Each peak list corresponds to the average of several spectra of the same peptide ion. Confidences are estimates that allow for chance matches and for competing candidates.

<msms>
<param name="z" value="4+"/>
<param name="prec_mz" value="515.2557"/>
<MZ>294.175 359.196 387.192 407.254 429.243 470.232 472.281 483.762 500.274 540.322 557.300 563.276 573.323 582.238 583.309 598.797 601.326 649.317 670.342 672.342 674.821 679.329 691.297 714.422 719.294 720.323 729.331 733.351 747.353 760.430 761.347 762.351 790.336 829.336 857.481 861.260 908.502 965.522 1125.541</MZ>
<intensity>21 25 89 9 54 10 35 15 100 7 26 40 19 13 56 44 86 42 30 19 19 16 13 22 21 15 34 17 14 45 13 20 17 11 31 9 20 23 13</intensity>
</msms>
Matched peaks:
294.175 → y2
407.254 → y3
714.422 → y6
908.502 → y8
965.522 → y9
1125.541 → y10
563.276 → y10^2
598.797 → y11^2
649.317 → y12^2
387.192 → b3
500.274 → b4
601.326 → b5
761.347 → b6
729.331 → b13^2
583.309 → b5-H2O
720.323 → b13-H2O^2
359.196 → a3
472.281 → a4
573.323 → a5
733.351 → a6
Rank 1: RTEITC[+57.0215]TAC[+57.0215]GGHLGHIFK
P(correct): 99%
Alternatives: -
Modifications: carbamidomethylation on C6 and carbamidomethylation on C9
Molecular formula: C87H140N28O26S2
Explained intensity: 65%
Cleavages seen: 12 of 17
Residues whose order the peaks leave open: R1-E3, G11-H12, G14-H15, F17-K18

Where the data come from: Source organism: Zea mays. Fragmented using CID.